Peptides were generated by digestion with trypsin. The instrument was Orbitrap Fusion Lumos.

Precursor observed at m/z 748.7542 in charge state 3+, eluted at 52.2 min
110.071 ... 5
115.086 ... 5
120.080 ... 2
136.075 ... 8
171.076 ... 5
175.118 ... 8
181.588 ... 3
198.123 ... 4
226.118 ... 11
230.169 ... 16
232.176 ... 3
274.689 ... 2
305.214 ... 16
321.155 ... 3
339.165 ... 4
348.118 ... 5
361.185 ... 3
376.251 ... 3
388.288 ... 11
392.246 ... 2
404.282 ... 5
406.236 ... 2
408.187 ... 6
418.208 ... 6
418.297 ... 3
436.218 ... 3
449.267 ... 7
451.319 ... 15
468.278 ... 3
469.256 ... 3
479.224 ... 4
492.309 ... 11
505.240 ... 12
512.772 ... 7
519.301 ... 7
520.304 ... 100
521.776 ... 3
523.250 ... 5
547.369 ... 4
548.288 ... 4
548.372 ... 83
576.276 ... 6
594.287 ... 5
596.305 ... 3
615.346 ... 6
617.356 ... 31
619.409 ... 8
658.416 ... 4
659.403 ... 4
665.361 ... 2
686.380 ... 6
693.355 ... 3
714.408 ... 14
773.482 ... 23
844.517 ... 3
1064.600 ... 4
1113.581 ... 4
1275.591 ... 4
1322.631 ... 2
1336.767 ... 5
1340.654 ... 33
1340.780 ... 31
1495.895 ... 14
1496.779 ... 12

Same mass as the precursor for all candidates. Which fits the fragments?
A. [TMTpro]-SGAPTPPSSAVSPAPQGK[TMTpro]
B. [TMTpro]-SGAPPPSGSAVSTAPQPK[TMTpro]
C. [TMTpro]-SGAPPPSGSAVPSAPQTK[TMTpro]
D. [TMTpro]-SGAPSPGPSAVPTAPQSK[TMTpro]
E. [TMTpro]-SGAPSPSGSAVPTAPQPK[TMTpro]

[TMTpro]-SGAPPPSGSAVSTAPQPK[TMTpro], choice B.

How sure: 99%
Assignments: 520.304 b3, 548.372 y2, 617.356 b4, 773.482 y4, 305.214 tag ion, 451.319 y1, 714.408 b5, 226.118 int. PQ, 492.309 a3, 449.267 b2, 523.250 int. PPPSGS, 1113.581 b10, 659.403 y3-NH3, 658.416 y3-H2O, 198.123 int. PQ-CO, 339.165 int. PPSG, 436.218 int. PPPSG, 844.517 y5, 274.689 y2++, 392.246 b1